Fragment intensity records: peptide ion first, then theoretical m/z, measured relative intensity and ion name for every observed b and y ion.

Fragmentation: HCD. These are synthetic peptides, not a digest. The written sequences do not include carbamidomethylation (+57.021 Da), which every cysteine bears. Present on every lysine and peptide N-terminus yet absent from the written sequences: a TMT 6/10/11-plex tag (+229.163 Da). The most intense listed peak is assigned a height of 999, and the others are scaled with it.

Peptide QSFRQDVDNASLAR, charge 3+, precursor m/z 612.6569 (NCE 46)
'120.081','370' "imm. F"
'175.119','999' "y1"
'246.156','150' "y2"
'358.229','380' "b1"
'359.240','120' "y3"
'374.719','150' "b4²⁺"
'438.748','40' "b5²⁺"
'445.261','460' "b2"
'446.272','190' "y4"
'496.262','500' "b6²⁺"
'517.309','130' "y5"
'545.796','50' "b7²⁺"
'592.329','190' "b3"
'603.309','460' "b8²⁺"
'631.352','420' "y6"
'660.331','330' "b9²⁺"
'695.849','50' "b10²⁺"
'696.355','50' "y12²⁺"
'739.365','40' "b11²⁺"
'739.871','40' "y13²⁺"
'746.379','150' "y7"
'748.430','30' "b4"
'831.426','10' "b13²⁺"
'845.448','120' "y8"
'960.474','60' "y9"
'991.516','10' "b6"
'1088.533','30' "y10"
'1205.611','30' "b8"

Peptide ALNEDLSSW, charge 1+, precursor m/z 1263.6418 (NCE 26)
'301.207','217' "b1"
'414.291','261' "b2"
'528.334','195' "b3"
'657.377','261' "b4"
'772.404','999' "b5"
'885.488','489' "b6"
'972.520','348' "b7"
'1059.552','250' "b8"

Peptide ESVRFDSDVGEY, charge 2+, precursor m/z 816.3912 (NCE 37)
'182.081','150' "y1"
'359.213','120' "b1"
'482.258','410' "b6²⁺"
'525.775','50' "b7²⁺"
'545.313','130' "b3"
'583.288','999' "b8²⁺"
'632.822','60' "b9²⁺"
'661.333','140' "b10²⁺"
'701.414','20' "b4"
'725.854','140' "b11²⁺"
'963.510','80' "b6"
'1050.542','30' "b7"
'1087.469','20' "y9"
'1165.569','260' "b8"
'1186.537','20' "y10"
'1264.637','30' "b9"
'1273.570','90' "y11"
'1321.659','30' "b10"
'1450.701','10' "b11"

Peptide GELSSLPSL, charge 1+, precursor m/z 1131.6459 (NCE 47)
'132.102','10' "y1"
'219.134','40' "y2"
'287.192','340' "b1"
'316.187','20' "y3"
'416.234','999' "b2"
'529.318','340' "b3"
'616.350','270' "b4"
'703.382','40' "b5"

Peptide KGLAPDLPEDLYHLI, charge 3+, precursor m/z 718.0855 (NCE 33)
'245.186','40' "y2"
'322.728','10' "b2²⁺"
'379.270','80' "b3²⁺"
'382.245','220' "y3"
'414.789','150' "b4²⁺"
'500.261','10' "y8²⁺"
'520.829','390' "b6²⁺"
'545.308','30' "y4"
'577.371','360' "b7²⁺"
'625.897','20' "b8²⁺"
'658.392','30' "y5"
'690.419','80' "b9²⁺"
'747.932','999' "b10²⁺"
'757.534','20' "b3"
'773.419','10' "y6"
'804.474','889' "b11²⁺"
'828.571','60' "b4"
'886.006','739' "b12²⁺"
'954.535','20' "b13²⁺"
'999.515','40' "y8"
'1040.651','30' "b6"
'1112.599','20' "y9"
'1153.734','40' "b7"
'1324.678','20' "y11"

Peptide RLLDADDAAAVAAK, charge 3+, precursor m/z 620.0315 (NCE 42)
'193.639','20' "b1²⁺"
'250.181','10' "b2²⁺"
'306.723','20' "b3²⁺"
'364.237','280' "b4²⁺"
'376.276','250' "y1"
'386.271','40' "b1"
'399.755','20' "b5²⁺"
'447.313','310' "y2"
'457.269','220' "b6²⁺"
'499.355','10' "b2"
'514.782','999' "b7²⁺"
'518.350','460' "y3"
'550.301','350' "b8²⁺"
'585.819','220' "b9²⁺"
'612.439','20' "b3"
'617.418','120' "y4"
'621.338','50' "b10²⁺"
'688.456','60' "y5"
'727.466','80' "b4"
'759.493','20' "y6"
'830.530','10' "y7"
'913.530','40' "b6"
'1028.557','100' "b7"
'1099.594','30' "b8"
'1170.632','20' "b9"
'1241.669','20' "b10"

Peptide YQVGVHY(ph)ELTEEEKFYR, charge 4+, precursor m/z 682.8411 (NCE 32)
'175.119','130' "y1"
'338.182','40' "y2"
'421.758','100' "y4²⁺"
'457.258','350' "b6²⁺"
'485.251','20' "y3"
'486.279','100' "y5²⁺"
'521.292','120' "b2"
'550.801','170' "y6²⁺"
'578.773','260' "b7²⁺"
'615.322','70' "y7²⁺"
'620.361','70' "b3"
'643.294','300' "b8²⁺"
'651.638','999' "y12³⁺"
'665.846','220' "y8²⁺"
'677.382','350' "b4"
'684.661','100' "y13³⁺"
'699.836','110' "b9²⁺"
'703.668','110' "y14³⁺"
'722.388','280' "y9²⁺"
'736.691','30' "y15³⁺"
'748.705','100' "b14³⁺"
'750.360','40' "b10²⁺"
'776.450','529' "b5"
'786.909','400' "y10²⁺"
'797.727','40' "b15³⁺"
'852.082','30' "b16³⁺"
'879.403','50' "b12²⁺"
'908.424','639' "y11²⁺"
'976.953','150' "y12²⁺"
'1054.998','40' "y14²⁺"

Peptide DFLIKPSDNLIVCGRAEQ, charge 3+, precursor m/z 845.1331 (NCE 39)
'147.076','140' "y1"
'276.119','20' "y2"
'345.197','899' "b1"
'347.156','30' "y3"
'492.266','749' "b2"
'503.257','40' "y4"
'538.349','849' "b5²⁺"
'560.279','130' "y5"
'586.876','20' "b6²⁺"
'605.350','999' "b3"
'630.392','60' "b7²⁺"
'687.905','689' "b8²⁺"
'718.434','500' "b4"
'720.309','170' "y6"
'744.927','659' "b9²⁺"
'801.469','490' "b10²⁺"
'819.378','310' "y7"
'858.011','230' "b11²⁺"
'907.545','100' "b12²⁺"
'908.483','120' "y14²⁺"
'932.462','200' "y8"
'965.025','40' "y15²⁺"
'1021.567','20' "y16²⁺"
'1045.546','70' "y9"
'1075.692','40' "b5"
'1095.101','60' "y17²⁺"
'1159.589','430' "y10"
'1274.616','50' "y11"
'1361.648','50' "y12"
'1458.701','500' "y13"

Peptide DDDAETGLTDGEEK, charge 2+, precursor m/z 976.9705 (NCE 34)
'345.197','320' "b1"
'376.276','440' "y1"
'460.224','400' "b2"
'505.318','320' "y2"
'575.251','919' "b3"
'634.361','40' "y3"
'646.288','160' "b4"
'691.382','999' "y4"
'775.331','400' "b5"
'806.409','160' "y5"
'876.378','160' "b6"
'907.457','240' "y6"
'933.400','200' "b7"
'1020.541','80' "y7"
'1046.484','160' "b8"
'1077.562','200' "y8"
'1147.532','40' "b9"
'1178.610','200' "y9"
'1262.559','480' "b10"
'1307.653','80' "y10"
'1378.690','280' "y11"
'1448.623','80' "b12"
'1493.717','120' "y12"
'1577.665','80' "b13"
'1608.744','40' "y13"

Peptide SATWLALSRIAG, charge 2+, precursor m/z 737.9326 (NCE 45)
'147.076','40' "y2"
'317.202','480' "b1"
'388.239','380' "b2"
'416.262','130' "y4"
'489.287','689' "b3"
'503.294','110' "y5"
'608.356','50' "b9²⁺"
'616.378','80' "y6"
'675.366','999' "b4"
'687.415','140' "y7"
'788.450','609' "b5"
'800.499','120' "y8"
'859.488','549' "b6"
'972.572','70' "b7"
'986.578','110' "y9"
'1059.604','40' "b8"
'1087.626','70' "y10"
'1158.663','80' "y11"

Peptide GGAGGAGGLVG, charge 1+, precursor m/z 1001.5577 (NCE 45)
'175.108','20' "y2"
'287.192','460' "b1"
'344.213','140' "b2"
'415.250','340' "b3"
'472.272','410' "b4"
'529.293','669' "b5"
'600.330','340' "b6"
'657.352','539' "b7"
'714.373','999' "b8"
'827.457','290' "b9"
'926.526','40' "b10"

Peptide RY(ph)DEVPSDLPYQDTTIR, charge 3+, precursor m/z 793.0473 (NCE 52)
'175.119','270' "y1"
'193.639','50' "b1²⁺"
'288.203','60' "y2"
'315.154','40' "b2²⁺"
'367.196','10' "y6²⁺"
'372.668','999' "b3²⁺"
'386.271','80' "b1"
'389.251','40' "y3"
'437.189','180' "b4²⁺"
'486.723','30' "b5²⁺"
'490.298','220' "y4"
'605.325','30' "y5"
'629.301','20' "b2"
'636.279','20' "b8²⁺"
'733.384','40' "y6"
'744.328','250' "b3"
'873.371','110' "b4"
'896.447','40' "y7"
'972.439','20' "b5"
'993.500','50' "y8"
'1271.551','10' "b8"